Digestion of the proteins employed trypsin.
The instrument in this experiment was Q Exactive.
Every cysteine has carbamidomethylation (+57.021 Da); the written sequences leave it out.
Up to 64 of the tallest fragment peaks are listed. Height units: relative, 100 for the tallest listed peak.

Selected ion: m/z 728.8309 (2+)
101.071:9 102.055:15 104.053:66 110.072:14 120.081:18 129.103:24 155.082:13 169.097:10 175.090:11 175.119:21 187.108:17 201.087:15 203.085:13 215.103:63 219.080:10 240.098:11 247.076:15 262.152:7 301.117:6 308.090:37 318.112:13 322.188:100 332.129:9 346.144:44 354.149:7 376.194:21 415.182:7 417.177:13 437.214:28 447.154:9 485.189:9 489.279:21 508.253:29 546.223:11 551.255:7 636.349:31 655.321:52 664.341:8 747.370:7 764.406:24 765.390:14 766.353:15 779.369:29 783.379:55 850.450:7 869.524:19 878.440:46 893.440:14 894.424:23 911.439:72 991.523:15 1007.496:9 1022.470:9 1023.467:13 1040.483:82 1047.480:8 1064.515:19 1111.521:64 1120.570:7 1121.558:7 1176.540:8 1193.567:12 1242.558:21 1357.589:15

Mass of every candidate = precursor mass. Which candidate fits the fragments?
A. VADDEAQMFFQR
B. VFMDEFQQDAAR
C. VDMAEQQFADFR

C, i.e. VDMAEQQFADFR.

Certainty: 0.99
What each peak is: 322.19 (y2), 1040.48 (y8), 911.44 (y7), 104.05 (immonium M), 1111.52 (y9), 215.10 (b2), 783.38 (y6), 655.32 (y5), 346.14 (b3), 508.25 (y4), 437.21 (y3), 175.12 (y1), 1242.56 (y10), 120.08 (immonium F), 187.11 (a2), 766.35 (y6-NH3), 1357.59 (y11), 247.08 (internal DM), 102.06 (immonium E), 201.09 (internal AE), 318.11 (internal DMA), 417.18 (b4), 203.09 (internal MA), 175.09 (internal MA-CO), 546.22 (b5), 219.08 (internal DM-CO), 101.07 (immonium Q), 1022.47 (y8-H2O), 447.15 (internal DMAE), 332.13 (internal MAE)